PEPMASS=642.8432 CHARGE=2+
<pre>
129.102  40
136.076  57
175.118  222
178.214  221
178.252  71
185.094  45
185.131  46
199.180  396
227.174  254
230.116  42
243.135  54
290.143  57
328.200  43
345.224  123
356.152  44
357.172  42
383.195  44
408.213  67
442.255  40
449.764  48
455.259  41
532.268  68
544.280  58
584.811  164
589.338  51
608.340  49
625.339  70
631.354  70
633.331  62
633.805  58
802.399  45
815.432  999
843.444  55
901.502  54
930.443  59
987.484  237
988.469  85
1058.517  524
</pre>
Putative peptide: LLAGDPSVLEDR
Estimated confidence: high, 99%
Molecular formula: C55H93N15O20 | Precursor error: -0.2 ppm | Share of listed intensity explained: 62% | Backbone bonds with an ion: 7 of 11 | Observed mass: 1283.672 Da | Order not fixed by the main ion series: P6-V8, L9-E10
Ions assigned: 175.118 y1, 199.180 a2, 227.174 b2, 290.143 y2, 357.172 int. LAGD, 408.213 y7++, 532.268 y4, 815.432 y7, 930.443 y8, 987.484 y9, 1058.517 y10

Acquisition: Sample from Pyropia haitanensis. The proteins were cleaved with trypsin. Spectra were acquired by HCD fragmentation; the instrument was Orbitrap Fusion Lumos.